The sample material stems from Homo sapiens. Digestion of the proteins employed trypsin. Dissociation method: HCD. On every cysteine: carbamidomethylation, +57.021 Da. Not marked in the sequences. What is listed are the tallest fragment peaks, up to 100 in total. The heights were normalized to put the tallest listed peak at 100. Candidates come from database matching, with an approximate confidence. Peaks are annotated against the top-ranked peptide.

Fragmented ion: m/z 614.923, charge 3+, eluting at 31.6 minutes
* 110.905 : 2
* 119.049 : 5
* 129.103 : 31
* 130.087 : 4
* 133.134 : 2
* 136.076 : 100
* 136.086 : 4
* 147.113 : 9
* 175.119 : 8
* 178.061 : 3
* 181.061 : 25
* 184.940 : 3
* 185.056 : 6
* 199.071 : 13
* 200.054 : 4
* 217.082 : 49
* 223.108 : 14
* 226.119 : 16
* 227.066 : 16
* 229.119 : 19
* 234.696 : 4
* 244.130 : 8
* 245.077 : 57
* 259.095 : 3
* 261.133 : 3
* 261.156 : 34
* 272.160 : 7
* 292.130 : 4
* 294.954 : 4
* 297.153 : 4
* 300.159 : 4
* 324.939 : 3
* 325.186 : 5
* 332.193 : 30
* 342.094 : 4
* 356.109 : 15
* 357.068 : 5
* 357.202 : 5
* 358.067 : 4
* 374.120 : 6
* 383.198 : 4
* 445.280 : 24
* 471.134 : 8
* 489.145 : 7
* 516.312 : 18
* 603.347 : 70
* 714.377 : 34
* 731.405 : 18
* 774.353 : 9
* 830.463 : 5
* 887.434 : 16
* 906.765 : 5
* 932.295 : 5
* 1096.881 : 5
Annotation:
y1 +K: 147.113
y2 +N: 261.156
y3 +A: 332.193
y4 +L: 445.280
y5 +A: 516.312
y6 +S: 603.347
y7 +Q: 731.405
b2 +DE: 245.077
b3 +E: 374.120
b4 +D: 489.145
y1-H2O: 129.103
y1-NH3: 130.087
y2-NH3: 244.130
y7-NH3: 714.377
y7-H2O²⁺: 357.202
b2-H2O: 227.066
b3-H2O: 356.109
b4-H2O: 471.134
a2: 217.082
int. EE: 259.095
int. SAL: 272.160
int. YQ: 292.130
Y immonium: 136.076
Interpretation: DEEDEDESYQSALANK 0.99
Formula: C74H111N19O36 | Monoisotopic mass: 1841.7439 Da | Matched intensity: 72% | Protein match: Phosphatase and actin regulator 4 (PHACTR4, Q8IZ21) | Residues: 526-541 | Observed mass: 1841.747 Da | Order not fixed by the main ion series: D1-E2, E5-Y9